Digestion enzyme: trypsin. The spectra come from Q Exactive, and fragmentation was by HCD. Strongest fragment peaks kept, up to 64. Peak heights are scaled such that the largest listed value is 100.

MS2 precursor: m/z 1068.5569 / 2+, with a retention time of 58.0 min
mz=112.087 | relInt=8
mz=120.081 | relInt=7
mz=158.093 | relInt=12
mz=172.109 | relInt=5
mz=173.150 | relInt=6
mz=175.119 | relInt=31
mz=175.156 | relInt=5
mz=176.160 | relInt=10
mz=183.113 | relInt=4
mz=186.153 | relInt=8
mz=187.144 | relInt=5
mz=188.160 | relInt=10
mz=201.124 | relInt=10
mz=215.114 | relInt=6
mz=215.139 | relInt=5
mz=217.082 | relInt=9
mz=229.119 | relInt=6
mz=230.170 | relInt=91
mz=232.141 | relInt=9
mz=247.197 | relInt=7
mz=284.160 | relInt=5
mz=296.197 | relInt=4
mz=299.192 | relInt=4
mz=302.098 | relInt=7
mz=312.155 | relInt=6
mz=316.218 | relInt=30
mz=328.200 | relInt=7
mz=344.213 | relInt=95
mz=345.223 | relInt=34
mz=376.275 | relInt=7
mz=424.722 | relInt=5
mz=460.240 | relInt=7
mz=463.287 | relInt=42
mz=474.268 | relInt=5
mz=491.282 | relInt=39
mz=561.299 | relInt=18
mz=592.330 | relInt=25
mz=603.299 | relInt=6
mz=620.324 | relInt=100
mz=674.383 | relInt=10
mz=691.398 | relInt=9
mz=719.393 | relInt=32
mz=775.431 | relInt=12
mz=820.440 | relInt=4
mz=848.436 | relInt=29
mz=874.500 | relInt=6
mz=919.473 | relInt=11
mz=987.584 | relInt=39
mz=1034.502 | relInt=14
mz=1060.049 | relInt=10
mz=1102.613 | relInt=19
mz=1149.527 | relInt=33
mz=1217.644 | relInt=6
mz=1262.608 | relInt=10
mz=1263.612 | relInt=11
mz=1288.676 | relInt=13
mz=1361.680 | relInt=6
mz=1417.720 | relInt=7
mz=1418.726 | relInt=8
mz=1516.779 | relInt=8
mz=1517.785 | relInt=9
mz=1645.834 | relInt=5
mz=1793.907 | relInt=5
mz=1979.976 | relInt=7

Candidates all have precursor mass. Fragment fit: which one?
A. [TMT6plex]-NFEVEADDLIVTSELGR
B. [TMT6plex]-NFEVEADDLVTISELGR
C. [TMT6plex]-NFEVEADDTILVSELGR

Answer: B
Matched ions (b and y): 22 for A, 25 for B and 20 for C.

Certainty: 99%
Identified fragments: [(112.09, "immonium R-17"), (120.08, "immonium F"), (158.09, "y1-17"), (175.12, "y1"), (183.11, "int. VT-18"), (187.14, "int. TI-28"), (201.12, "int. VT"), (215.11, "y2-17"), (215.14, "int. TI"), (217.08, "int. SE"), (229.12, "int. EV"), (230.17, "cleaved tag"), (232.14, "y2"), (302.10, "int. ADD"), (316.22, "a1"), (328.20, "y3-17"), (344.21, "b1"), (345.22, "y3"), (463.29, "a2"), (474.27, "y4"), (491.28, "b2"), (561.30, "y5"), (592.33, "a3"), (603.30, "b3-17"), (620.32, "b3"), (674.38, "y6"), (691.40, "a4"), (719.39, "b4"), (775.43, "y7"), (820.44, "a5"), (848.44, "b5"), (874.50, "y8"), (919.47, "b6"), (987.58, "y9"), (1034.50, "b7"), (1060.05, "prec-17^2"), (1102.61, "y10"), (1149.53, "b8"), (1217.64, "y11"), (1262.61, "b9"), (1263.61, "b9 isotope"), (1288.68, "y12"), (1361.68, "b10"), (1417.72, "y13"), (1418.73, "y13 isotope"), (1516.78, "y14"), (1517.79, "y14 isotope"), (1645.83, "y15")]